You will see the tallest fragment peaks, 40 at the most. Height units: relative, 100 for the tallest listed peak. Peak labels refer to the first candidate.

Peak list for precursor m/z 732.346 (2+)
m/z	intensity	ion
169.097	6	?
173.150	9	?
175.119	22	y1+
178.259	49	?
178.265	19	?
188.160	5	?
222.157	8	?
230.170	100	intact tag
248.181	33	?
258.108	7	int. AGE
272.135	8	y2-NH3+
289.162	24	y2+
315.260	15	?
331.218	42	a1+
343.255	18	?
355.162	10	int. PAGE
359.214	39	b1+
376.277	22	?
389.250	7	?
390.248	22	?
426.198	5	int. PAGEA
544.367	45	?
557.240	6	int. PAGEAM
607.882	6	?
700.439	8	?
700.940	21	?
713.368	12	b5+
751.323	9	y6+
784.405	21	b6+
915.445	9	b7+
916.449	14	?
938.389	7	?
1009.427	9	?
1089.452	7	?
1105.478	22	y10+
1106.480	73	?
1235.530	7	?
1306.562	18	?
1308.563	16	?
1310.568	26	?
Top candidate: [TMT6plex]-EPAGEAMMENR
Certainty: 0.99
Could also be: n/a
PTMs: a TMT 6/10/11-plex tag on the N-terminus | Formula: C56[13C]4H99N16[15N]O21S2 | Calculated mass: 1462.6747 Da | Share of listed intensity explained: 42% | Observed mass: 1462.677 Da

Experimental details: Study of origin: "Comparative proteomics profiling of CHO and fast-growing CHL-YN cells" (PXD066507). Species: Cricetulus griseus. Sample details: tmt channels: CHO-K1-IgG cells, CHL-YN-IgG cells, lung tissue (triplicates); fraction: 24. Proteolysis was carried out with trypsin. Instrument: Orbitrap Fusion Lumos (fragmentation by HCD).